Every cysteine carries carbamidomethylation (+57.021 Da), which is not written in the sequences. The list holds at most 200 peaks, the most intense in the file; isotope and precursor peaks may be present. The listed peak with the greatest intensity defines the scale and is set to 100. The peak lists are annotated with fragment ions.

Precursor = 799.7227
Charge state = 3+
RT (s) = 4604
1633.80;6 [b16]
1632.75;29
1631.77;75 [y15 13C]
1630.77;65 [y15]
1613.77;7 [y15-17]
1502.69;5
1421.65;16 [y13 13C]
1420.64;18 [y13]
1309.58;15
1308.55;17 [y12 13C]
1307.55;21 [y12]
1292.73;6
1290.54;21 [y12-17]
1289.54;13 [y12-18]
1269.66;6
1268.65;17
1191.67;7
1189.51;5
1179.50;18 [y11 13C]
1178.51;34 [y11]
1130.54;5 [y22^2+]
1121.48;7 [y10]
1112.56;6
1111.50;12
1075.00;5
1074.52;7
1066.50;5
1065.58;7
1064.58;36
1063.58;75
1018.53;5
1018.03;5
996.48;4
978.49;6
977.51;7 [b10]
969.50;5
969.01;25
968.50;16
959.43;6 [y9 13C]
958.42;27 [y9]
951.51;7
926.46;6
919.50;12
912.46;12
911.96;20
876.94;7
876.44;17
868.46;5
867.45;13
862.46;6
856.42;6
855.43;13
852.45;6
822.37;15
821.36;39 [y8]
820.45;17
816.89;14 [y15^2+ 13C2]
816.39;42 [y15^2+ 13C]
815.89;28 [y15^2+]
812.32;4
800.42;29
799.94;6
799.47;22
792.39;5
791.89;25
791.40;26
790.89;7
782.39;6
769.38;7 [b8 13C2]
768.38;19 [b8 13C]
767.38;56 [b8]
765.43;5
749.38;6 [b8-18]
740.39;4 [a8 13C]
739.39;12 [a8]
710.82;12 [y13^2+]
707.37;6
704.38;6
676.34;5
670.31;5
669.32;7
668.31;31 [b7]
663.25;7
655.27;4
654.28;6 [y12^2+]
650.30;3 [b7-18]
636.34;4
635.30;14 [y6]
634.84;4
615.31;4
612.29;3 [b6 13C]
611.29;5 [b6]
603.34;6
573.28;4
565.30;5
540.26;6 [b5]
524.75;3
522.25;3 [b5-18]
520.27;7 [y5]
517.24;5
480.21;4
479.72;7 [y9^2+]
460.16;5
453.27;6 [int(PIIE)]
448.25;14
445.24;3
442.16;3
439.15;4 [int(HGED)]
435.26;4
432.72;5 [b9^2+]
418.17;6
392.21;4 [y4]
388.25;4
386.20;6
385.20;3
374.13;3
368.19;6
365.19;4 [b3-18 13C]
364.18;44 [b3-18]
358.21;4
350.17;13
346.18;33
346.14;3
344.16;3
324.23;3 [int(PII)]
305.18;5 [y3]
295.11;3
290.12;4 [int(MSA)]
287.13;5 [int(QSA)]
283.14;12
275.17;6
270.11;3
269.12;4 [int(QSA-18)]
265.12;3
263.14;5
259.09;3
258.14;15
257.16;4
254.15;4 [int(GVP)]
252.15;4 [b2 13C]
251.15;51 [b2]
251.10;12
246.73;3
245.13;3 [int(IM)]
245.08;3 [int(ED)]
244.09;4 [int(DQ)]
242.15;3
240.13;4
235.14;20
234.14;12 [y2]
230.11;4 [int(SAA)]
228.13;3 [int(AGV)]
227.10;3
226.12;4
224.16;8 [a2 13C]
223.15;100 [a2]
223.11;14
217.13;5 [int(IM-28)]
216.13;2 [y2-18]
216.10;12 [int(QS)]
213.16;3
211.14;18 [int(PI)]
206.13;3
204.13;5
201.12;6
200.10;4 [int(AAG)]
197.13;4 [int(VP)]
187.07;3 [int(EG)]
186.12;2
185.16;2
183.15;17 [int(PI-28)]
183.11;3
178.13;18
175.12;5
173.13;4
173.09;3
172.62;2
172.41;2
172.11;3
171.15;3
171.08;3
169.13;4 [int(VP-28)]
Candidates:
#1 HIMSAAGVPIIEGYHGEDQSASK: 0.99
Modified residues: none
Formula: C103H161N29O35S
Calculated mass: 2396.1431 Da
Precursor mass error: +1.3 ppm
Intensity explained: 52%
Cleavages seen: 19 of 22
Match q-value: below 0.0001
Source protein: E6.4.1.4A (MEDL_48741, A0A8S3TR18)
Residues: 141-163
Protein's organism: Mytilus edulis

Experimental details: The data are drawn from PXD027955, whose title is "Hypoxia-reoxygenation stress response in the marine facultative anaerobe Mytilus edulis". organism=Mytilus edulis. Sample conditions: material: digestive gland mitochondria; extract: phosphoprotein enrichment; treatment: hypoxia-reoxygenation (10 min anoxia, 15 min reoxygenation). The protease used was trypsin. The instrument was Q Exactive.